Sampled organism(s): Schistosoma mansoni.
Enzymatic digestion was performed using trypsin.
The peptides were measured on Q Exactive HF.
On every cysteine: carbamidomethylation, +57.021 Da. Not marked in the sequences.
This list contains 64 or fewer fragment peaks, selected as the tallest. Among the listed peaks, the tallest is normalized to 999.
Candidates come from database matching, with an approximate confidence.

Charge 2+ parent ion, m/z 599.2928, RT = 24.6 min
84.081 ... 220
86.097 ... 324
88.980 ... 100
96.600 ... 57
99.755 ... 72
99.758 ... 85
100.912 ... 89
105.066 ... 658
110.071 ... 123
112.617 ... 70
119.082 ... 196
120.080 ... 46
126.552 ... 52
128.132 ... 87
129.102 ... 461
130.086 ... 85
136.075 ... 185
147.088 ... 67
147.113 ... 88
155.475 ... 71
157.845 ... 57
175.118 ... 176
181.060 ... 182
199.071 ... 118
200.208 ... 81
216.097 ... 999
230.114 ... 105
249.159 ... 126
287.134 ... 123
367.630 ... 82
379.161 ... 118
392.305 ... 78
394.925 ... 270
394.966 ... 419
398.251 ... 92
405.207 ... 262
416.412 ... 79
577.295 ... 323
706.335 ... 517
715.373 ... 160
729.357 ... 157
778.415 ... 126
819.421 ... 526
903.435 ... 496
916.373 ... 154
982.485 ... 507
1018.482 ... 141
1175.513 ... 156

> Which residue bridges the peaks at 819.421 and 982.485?
Between the peaks lies a gap of 163.064, matching tyrosine (Y), for which the residue mass is 163.063.

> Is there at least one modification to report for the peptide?
Modifications to report: none.

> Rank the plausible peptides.
SQYIETASGNK (99%)

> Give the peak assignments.
147.113: y1
405.207: y4
577.295: y6
706.335: y7
819.421: y8
982.485: y9
216.097: b2
379.161: b3
129.102: y1-H2O
130.086: y1-NH3
230.114: y5-NH3 2+
199.071: b2-NH3
84.081: imm K-NH3
86.097: imm L/I
136.075: imm Y

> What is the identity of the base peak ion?
The peak at m/z 216.097 is b2: the first 2 residues (SQ), charge 1+.

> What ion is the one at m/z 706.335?
Ion y7 is the peak at m/z 706.335: the last 7 residues (ETASGNK), charge 1+.

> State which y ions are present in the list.
y1, y4, y6, y7, y8 and y9.

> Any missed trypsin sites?
No site was missed.